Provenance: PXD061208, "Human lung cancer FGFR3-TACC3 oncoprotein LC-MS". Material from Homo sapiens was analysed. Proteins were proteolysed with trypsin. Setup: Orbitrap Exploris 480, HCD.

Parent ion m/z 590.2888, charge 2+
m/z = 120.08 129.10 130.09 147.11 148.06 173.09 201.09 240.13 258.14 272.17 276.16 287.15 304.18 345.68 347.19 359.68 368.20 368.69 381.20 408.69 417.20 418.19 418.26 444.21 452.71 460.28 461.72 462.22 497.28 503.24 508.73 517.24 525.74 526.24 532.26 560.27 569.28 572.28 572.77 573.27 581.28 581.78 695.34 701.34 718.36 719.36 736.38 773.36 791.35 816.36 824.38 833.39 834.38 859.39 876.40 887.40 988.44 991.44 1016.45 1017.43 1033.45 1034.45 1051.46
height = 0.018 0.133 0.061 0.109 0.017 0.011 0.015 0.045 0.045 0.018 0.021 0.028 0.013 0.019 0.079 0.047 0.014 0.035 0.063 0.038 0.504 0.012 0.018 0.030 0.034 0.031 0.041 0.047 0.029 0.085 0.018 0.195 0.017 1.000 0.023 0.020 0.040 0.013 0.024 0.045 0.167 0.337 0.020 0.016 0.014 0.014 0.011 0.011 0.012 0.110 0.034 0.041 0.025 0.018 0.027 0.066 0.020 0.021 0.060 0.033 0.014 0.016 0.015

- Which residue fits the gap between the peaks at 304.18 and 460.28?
  Delta = 156.10; match: arginine (R) (residue mass 156.10).

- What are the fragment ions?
  147.11 (y1 +K); 276.16 (y2 +E); 347.19 (y3 +A); 462.22 (y4 +D); 876.40 (y7 +REE); 304.18 (b2 +FR); 460.28 (b3 +R); 718.36 (b5 +EE); 359.68 (b5^2); 833.39 (b6 +D); 417.20 (b6^2); 452.71 (b7^2 +A); 517.24 (b8^2 +E); 129.10 (y1-H2O); 130.09 (y1-NH3); 258.14 (y2-H2O); 444.21 (y4-H2O); 287.15 (b2-NH3); 701.34 (b5-NH3); 816.36 (b6-NH3); 408.69 (b6-NH3^2); 887.40 (b7-NH3); 1016.45 (b8-NH3); 508.73 (b8-NH3^2); 581.28 (precursor-H2O^2); 581.78 (precursor-NH3^2); 173.09 (int(AE-CO)); 201.09 (int(AE)); 120.08 (F immonium)

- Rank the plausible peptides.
  FRREEDAEK (99%)

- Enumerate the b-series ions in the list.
  b2, b3, b5, b6, b7 and b8.

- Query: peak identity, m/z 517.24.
  m/z 517.24 represents b8^2, namely the first 8 residues (FRREEDAE), charge 2+.

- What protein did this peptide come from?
  Splicing factor U2AF 35 kDa subunit (U2AF1, Q01081), residues 117 to 125.